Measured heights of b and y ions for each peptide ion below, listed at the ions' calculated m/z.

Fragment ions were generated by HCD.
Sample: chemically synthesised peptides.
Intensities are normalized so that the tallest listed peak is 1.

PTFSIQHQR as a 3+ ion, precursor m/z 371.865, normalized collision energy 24
175.119 = 0.333 y1
199.108 = 0.234 b2
220.622 = 0.143 y3++
303.178 = 0.354 y2
341.193 = 0.116 y5++
384.709 = 0.313 y6++
433.208 = 0.189 b4
440.236 = 0.498 y3
458.243 = 0.810 y7++
508.767 = 1.000 y8++
568.295 = 0.320 y4
681.379 = 0.095 y5
768.411 = 0.235 y6

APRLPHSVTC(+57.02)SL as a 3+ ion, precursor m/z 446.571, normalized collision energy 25
110.071 = 0.016 Imm-H
132.102 = 0.792 y1
219.134 = 0.397 y2
336.701 = 0.090 b6++
380.217 = 0.240 b7++
429.751 = 0.449 b8++
438.282 = 0.045 b4
480.275 = 0.900 b9++
560.290 = 0.783 b10++
603.806 = 1.000 b11++
672.394 = 0.133 b6
759.426 = 0.059 b7
858.494 = 0.110 b8

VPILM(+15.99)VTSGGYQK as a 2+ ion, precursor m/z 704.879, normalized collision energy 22
147.113 = 0.074 y1
197.128 = 0.156 b2
275.171 = 0.055 y2
310.213 = 0.172 b3
423.297 = 0.140 b4
438.235 = 0.022 y3
493.734 = 0.015 y9++
495.256 = 0.026 y4
550.276 = 0.054 y10++
552.278 = 0.071 y5
570.332 = 0.116 b5
606.818 = 0.077 y11++
639.310 = 0.102 y6
655.345 = 1.000 y12++
669.400 = 0.147 b6
740.357 = 0.237 y7
770.448 = 0.053 b7
839.426 = 0.173 y8
857.480 = 0.023 b8
914.502 = 0.013 b9
971.523 = 0.049 b10
986.461 = 0.248 y9
1099.545 = 0.239 y10
1134.586 = 0.048 b11
1212.629 = 0.117 y11
1262.645 = 0.056 b12
1309.682 = 0.019 y12

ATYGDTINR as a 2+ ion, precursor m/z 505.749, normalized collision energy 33
173.092 = 0.127 b2
175.119 = 0.075 y1
289.162 = 0.058 y2
393.177 = 0.008 b4
402.246 = 0.078 y3
419.706 = 0.044 y7++
503.294 = 0.368 y4
618.321 = 0.241 y5
675.342 = 1.000 y6
838.405 = 0.709 y7
939.453 = 0.027 y8

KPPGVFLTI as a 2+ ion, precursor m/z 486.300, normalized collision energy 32
132.102 = 0.732 y1
226.155 = 0.180 b2
233.150 = 1.000 y2
313.687 = 0.026 b6++
323.208 = 0.099 b3
346.234 = 0.014 y3
370.229 = 0.015 b7++
380.229 = 0.019 b4
420.753 = 0.052 b8++
479.298 = 0.284 b5
592.370 = 0.008 y5
626.366 = 0.657 b6
739.450 = 0.922 b7
746.445 = 0.025 y7
840.498 = 0.454 b8
843.497 = 0.016 y8

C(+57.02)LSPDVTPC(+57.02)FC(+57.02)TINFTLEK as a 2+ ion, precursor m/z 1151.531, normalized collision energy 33
147.113 = 0.095 y1
274.122 = 0.534 b2
361.154 = 0.719 b3
490.287 = 0.145 y4
573.234 = 0.074 b5
637.356 = 0.179 y5
672.302 = 0.087 b6
751.398 = 0.349 y6
765.360 = 0.315 y12++
773.350 = 0.089 b7
815.884 = 0.065 y13++
864.483 = 0.085 y7
965.530 = 0.100 y8
971.458 = 0.090 y16++
1125.561 = 0.182 y9
1272.629 = 0.161 y10
1529.713 = 1.000 y12
1630.760 = 0.183 y13

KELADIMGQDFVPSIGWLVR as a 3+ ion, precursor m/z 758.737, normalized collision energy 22
175.119 = 0.008 y1
274.187 = 0.017 y2
387.271 = 0.016 y3
442.266 = 0.011 b4
464.274 = 0.758 y8++
493.752 = 0.011 b9++
513.808 = 0.060 y9++
551.266 = 0.091 b10++
557.293 = 0.018 b5
573.351 = 0.023 y4
624.800 = 0.203 b11++
630.372 = 0.104 y5
670.377 = 0.035 b6
674.334 = 0.220 b12++
737.396 = 0.026 y13++
743.456 = 0.025 y6
801.417 = 0.041 b7
830.488 = 0.037 y7
927.541 = 1.000 y8
986.498 = 0.021 b9
1026.609 = 0.048 y9
1101.525 = 0.047 b10
1248.593 = 0.111 b11
1347.661 = 0.247 b12

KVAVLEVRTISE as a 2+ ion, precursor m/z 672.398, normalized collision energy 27
148.060 = 0.116 y1
228.171 = 0.258 b2
235.092 = 0.121 y2
299.208 = 0.158 b3
348.177 = 0.008 y3
398.276 = 0.242 b4
448.290 = 0.015 b8++
498.814 = 0.058 b9++
511.360 = 0.138 b5
555.356 = 0.308 b10++
598.872 = 0.148 b11++
605.325 = 0.119 y5
640.403 = 0.083 b6
704.394 = 0.283 y6
739.471 = 0.044 b7
833.436 = 0.387 y7
895.572 = 0.022 b8
946.520 = 0.693 y8
996.620 = 0.012 b9
1045.589 = 0.332 y9
1109.704 = 0.043 b10
1116.626 = 1.000 y10
1215.694 = 0.306 y11

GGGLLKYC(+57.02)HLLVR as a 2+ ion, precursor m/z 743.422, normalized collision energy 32
172.072 = 0.035 b3
175.119 = 0.338 y1
274.187 = 0.087 y2
285.156 = 0.452 b4
387.271 = 0.073 y3
398.240 = 0.105 b5
480.758 = 0.044 y7++
493.747 = 0.038 b9++
500.355 = 0.059 y4
544.805 = 0.302 y8++
550.289 = 0.164 b10++
601.347 = 0.151 y9++
637.414 = 0.164 y5
686.400 = 0.051 y11++
689.398 = 0.102 b7
714.911 = 0.040 y12++
797.445 = 0.391 y6
960.508 = 1.000 y7
986.488 = 0.033 b9
1088.603 = 0.638 y8
1099.572 = 0.066 b10
1201.687 = 0.207 y9
1212.656 = 0.045 b11

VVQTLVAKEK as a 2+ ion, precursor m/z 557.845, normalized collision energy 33
147.113 = 0.109 y1
199.144 = 0.457 b2
276.155 = 0.112 y2
327.203 = 0.195 b3
344.224 = 0.012 y6++
394.747 = 0.019 y7++
404.250 = 0.217 y3
428.250 = 0.142 b4
458.777 = 0.219 y8++
475.287 = 0.460 y4
508.311 = 0.287 y9++
541.334 = 0.092 b5
574.356 = 0.515 y5
640.403 = 0.016 b6
687.440 = 0.417 y6
788.488 = 0.977 y7
916.546 = 1.000 y8
968.578 = 0.029 b9
1015.615 = 0.130 y9